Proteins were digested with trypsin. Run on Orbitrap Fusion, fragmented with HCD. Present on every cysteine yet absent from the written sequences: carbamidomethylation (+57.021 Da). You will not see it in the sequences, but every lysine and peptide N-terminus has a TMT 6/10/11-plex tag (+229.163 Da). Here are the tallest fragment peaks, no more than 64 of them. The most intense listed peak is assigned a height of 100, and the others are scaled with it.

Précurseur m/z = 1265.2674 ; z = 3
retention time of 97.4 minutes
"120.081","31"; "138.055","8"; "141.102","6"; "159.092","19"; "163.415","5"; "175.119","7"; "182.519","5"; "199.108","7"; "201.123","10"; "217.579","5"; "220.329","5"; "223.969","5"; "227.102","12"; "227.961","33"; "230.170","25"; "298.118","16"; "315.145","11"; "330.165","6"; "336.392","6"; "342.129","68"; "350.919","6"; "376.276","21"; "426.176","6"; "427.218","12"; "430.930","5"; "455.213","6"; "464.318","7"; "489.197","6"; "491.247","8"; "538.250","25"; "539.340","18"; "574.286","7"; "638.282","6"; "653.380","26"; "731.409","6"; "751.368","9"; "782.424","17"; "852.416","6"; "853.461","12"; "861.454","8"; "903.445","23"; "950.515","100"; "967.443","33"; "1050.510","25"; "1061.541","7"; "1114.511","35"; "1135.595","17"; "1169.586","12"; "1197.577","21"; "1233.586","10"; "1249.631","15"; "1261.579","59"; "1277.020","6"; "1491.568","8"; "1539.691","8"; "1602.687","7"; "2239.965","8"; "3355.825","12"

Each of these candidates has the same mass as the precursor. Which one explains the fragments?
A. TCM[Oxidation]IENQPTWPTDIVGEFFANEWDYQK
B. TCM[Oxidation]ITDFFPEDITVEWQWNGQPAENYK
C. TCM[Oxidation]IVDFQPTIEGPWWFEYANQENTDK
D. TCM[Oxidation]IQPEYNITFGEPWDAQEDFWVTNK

Which one? B, TCM[Oxidation]ITDFFPEDITVEWQWNGQPAENYK.

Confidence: 99%
Labelled peaks: y1 376.28, y2 539.34, y3 653.38, y4 782.42, y5 853.46, y6 950.52, y8 1135.60, y9 1249.63, b2 491.25, b3 638.28, b4 751.37, b5 852.42, b6 967.44, b7 1114.51, b8 1261.58, y7-17 1061.54, b3-64 574.29, b6-64 903.45, b7-64 1050.51, b8-64 1197.58, a8 1233.59, internal-PE-28 199.11, internal-TV 201.12, internal-PE 227.10, internal-WQ 315.15, internal-ITD 330.17, internal-PED 342.13, internal-PEDI 455.21, internal-FPED 489.20, imm. F 120.08, imm. W 159.09, intact tag 230.17